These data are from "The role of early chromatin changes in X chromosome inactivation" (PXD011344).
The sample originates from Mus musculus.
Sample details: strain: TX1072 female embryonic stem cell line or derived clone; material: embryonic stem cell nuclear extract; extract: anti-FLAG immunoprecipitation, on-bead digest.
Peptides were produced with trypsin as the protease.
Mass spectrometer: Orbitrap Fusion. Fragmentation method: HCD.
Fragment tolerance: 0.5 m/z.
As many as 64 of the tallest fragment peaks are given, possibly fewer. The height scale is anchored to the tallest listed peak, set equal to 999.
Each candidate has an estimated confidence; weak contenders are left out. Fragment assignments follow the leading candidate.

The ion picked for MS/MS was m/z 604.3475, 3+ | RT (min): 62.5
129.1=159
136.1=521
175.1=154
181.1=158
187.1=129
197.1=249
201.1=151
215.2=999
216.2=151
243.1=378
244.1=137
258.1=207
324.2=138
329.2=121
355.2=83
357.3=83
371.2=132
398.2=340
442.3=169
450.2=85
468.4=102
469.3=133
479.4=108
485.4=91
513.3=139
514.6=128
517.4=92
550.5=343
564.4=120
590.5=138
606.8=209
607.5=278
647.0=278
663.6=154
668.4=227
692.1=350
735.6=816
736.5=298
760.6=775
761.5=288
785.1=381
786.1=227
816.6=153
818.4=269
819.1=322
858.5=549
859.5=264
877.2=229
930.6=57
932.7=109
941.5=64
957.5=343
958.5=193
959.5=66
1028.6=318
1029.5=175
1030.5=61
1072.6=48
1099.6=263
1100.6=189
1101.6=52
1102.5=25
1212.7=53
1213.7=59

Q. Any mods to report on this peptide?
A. None to report.

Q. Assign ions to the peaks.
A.
- 244.1: y2 +PK
- 398.2: y4 +PG
- 469.3: y5 +A
- 858.5: y9
- 957.5: y10 +V
- 479.4: y10++
- 1028.6: y11 +A
- 1099.6: y12 +A
- 550.5: y12++
- 1212.7: y13 +L
- 606.8: y13++
- 663.6: y14++ +L
- 692.1: y15++ +G
- 735.6: y16++ +S
- 785.1: y17++ +V
- 243.1: b2 +EI
- 564.4: b12++
- 129.1: y1-H2O
- 324.2: b3-H2O
- 215.2: a2
- 468.4: b10-H2O++ or b5-H2O
- 859.5: y9 isotope
- 958.5: y10 isotope
- 1029.5: y11 isotope
- 1100.6: y12 isotope

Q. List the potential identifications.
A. EIVSGLLAAVSSSKAPGPK (prob. 99%)

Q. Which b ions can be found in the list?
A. b2 and b12.